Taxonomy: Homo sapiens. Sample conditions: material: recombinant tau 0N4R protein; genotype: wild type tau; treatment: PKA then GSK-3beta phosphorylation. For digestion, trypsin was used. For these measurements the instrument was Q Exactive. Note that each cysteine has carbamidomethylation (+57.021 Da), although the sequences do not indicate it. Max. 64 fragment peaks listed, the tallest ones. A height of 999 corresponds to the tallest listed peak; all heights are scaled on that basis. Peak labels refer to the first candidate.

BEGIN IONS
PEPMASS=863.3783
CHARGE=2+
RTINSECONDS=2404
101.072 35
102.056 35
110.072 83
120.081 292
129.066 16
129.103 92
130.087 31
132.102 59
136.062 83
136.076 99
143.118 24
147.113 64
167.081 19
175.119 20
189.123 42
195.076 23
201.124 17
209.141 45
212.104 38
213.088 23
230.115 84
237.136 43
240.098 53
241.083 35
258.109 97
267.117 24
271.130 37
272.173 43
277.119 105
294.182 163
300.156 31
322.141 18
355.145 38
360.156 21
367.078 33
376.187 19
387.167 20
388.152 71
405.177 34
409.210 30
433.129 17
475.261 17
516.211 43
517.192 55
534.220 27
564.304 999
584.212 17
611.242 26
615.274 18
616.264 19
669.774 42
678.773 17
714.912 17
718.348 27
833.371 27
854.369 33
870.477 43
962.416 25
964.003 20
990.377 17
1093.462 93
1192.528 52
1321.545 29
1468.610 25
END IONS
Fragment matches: 132.102 y1; 189.123 y2; 718.348 y7; 833.371 y8; 962.416 y9; 1093.462 y10; 1192.528 y11; 258.109 b2; 405.177 b3; 534.220 b4; 240.098 b2-H2O; 241.083 b2-NH3; 387.167 b3-H2O; 388.152 b3-NH3; 516.211 b4-H2O; 517.192 b4-NH3; 615.274 b5-H2O; 616.264 b5-NH3; 990.377 b8-H2O; 678.773 b12-H2O^2; 101.072 a1; 230.115 a2; 854.369 parent-H2O^2; 322.141 internal GTY; 360.156 internal EVM; 376.187 internal FEV; 102.056 imm. E; 110.072 imm. H; 120.081 imm. F; 136.076 imm. Y
Proposed peptide: QEFEVMEDHAGTYGL
Estimated confidence: very high, 99%
Close rivals: nothing close
Modified residues: none
Matched intensity: 40%
Protein match: Microtubule-associated protein tau (MAPT, P10636)
Location: 6-20
Neutral mass: 1724.742 Da
Residues whose order the peaks leave open: Q1-E2, H9-Y13